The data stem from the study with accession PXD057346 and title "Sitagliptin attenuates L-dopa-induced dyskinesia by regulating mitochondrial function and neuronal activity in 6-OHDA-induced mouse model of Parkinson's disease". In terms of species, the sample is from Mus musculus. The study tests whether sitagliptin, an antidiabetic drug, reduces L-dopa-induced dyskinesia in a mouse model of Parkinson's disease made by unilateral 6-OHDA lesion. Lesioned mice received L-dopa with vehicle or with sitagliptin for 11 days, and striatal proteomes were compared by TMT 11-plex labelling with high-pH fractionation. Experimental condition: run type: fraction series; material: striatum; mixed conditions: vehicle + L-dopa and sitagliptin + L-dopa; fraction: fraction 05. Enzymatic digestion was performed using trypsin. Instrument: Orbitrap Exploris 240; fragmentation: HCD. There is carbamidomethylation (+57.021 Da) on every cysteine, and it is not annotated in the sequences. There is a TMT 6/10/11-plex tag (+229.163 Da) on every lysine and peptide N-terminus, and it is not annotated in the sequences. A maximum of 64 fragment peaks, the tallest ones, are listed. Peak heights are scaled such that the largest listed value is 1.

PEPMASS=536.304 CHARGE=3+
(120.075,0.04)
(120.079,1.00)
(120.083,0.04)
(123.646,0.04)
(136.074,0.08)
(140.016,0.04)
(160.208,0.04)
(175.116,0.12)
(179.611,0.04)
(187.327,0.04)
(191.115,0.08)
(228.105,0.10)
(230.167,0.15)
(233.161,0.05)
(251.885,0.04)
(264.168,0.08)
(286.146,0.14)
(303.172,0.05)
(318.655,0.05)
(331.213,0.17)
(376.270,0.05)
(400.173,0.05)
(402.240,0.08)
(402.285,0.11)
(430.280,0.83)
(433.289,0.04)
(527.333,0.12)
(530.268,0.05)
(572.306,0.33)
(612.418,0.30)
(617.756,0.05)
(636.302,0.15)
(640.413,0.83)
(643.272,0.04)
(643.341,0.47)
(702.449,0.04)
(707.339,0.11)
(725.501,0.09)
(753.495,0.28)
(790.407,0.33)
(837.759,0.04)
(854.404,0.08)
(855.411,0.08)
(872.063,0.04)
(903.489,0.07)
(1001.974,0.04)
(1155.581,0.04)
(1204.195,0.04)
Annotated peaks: 175.116: y1; 303.172: y2; 402.240: y3; 636.302: y5; 318.655: y5++; 707.339: y6; 854.404: y7; 331.213: b1; 430.280: b2; 527.333: b3; 640.413: b4; 753.495: b5; 286.146: y2-NH3; 572.306: y5-CH4SO; 643.341: y6-CH4SO; 790.407: y7-CH4SO; 903.489: y8-CH4SO; 402.285: a2; 612.418: a4; 725.501: a5; 120.079: imm. F; 230.167: whole tag; 855.411: y7 isotope
Best candidate: TVPLLFASM[Oxidation]VQR
Match probability: 0.99
Modifications: oxidation on M9; Intensity explained: 83%; Order not fixed by the main ion series: S8-M9